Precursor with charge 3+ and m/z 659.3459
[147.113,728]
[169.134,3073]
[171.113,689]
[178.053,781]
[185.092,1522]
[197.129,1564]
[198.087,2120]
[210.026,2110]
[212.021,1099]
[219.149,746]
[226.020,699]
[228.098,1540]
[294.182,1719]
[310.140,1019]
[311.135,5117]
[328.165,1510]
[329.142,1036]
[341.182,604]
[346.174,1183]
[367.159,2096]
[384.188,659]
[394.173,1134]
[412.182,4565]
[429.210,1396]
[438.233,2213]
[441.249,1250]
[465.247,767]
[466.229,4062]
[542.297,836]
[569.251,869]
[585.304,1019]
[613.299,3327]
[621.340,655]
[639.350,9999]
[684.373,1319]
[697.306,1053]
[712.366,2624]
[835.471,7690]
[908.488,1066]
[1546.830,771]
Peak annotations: y1 +K (147.113), y2 +F (294.182), y3 +F (441.249), y4 +T (542.297), y5 +P (639.350), y7 +PV (835.471), y14 (1546.830), b2 +(ac)-AN (228.098), b3 +T (329.142), y5-H2O (621.340), b3-H2O (311.135), b4-H2O (412.182), VP-CO internal (169.134), VP internal (197.129), PPD internal (310.140), PTF-H2O internal (328.165), PTF internal (346.174), PPDG internal (367.159), PPDGV internal (466.229), PPDGVF internal (613.299)
Leading candidate: (ac)-ANTTPPDGVFVPVPTFFK
Match confidence: secure, 99%
Elemental formula: C95H138N20O26 | Calculated monoisotopic mass: 1975.0091 Da | Share of listed intensity explained: 69% | Protein match: Uncharacterized protein (BJF96_g7377, A0A2J8D0Q6) | Position in protein: 2-19 | Protein's organism: Verticillium dahliae | Residues whose order the peaks leave open: A1-N2, P5-V11, P12-V13

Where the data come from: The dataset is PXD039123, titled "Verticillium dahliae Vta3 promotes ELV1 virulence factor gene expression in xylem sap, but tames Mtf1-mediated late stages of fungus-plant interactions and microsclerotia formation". Species sampled: Verticillium dahliae JR2. Sample conditions: strain: JR2; material: mycelium; medium: potato dextrose medium; time: 5 days growth; extract: GFP-Trap pull-down eluate. Proteins were cut into peptides with trypsin. The instrument in this experiment was Q Exactive HF. The peak lists were processed by MaxQuant, which moves fragments of known charge to their 1+ m/z.